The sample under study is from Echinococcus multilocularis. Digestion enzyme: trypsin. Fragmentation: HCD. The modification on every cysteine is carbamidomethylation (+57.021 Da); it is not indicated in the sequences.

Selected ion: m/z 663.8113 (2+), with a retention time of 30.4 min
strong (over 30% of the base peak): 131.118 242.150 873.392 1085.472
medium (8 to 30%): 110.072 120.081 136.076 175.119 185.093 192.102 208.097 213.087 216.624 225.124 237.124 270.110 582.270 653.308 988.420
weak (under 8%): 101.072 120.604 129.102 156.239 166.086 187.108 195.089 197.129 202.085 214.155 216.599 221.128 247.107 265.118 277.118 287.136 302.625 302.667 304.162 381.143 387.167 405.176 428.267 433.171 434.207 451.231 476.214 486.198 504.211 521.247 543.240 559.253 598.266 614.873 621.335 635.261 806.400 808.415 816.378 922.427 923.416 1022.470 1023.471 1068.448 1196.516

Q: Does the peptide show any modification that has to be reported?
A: No.

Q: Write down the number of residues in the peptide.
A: The peptide is 11 residues long.

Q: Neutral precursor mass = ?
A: Result 1325.608 Da; calc: (m/z − 1.00728) × 2.

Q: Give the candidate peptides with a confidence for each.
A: IQPDGYAMFER 99%

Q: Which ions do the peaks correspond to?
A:
ion	m/z
imm. Q	101.072
imm. F	120.081
imm. Y	136.076
y1	175.119
internal PD-CO	185.093
internal PD	213.087
a2	214.155
b2-NH3	225.124
b2	242.150
internal PDG	270.110
internal FE	277.118
y2-NH3	287.136
y2	304.162
internal PDGY	433.171
y3-NH3	434.207
y3	451.231
y8-NH3++	486.198
internal PDGYA	504.211
y9++	543.240
y4	582.270
y10-H2O++	598.266
y5	653.308
y6	816.378
y7	873.392
y8	988.420
y9-NH3	1068.448
y9	1085.472

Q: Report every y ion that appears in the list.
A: y1, y2, y3, y4, y5, y6, y7, y8 and y9.

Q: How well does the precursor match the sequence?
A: That is an error of +0.5 ppm, since the calculated m/z is 663.8110.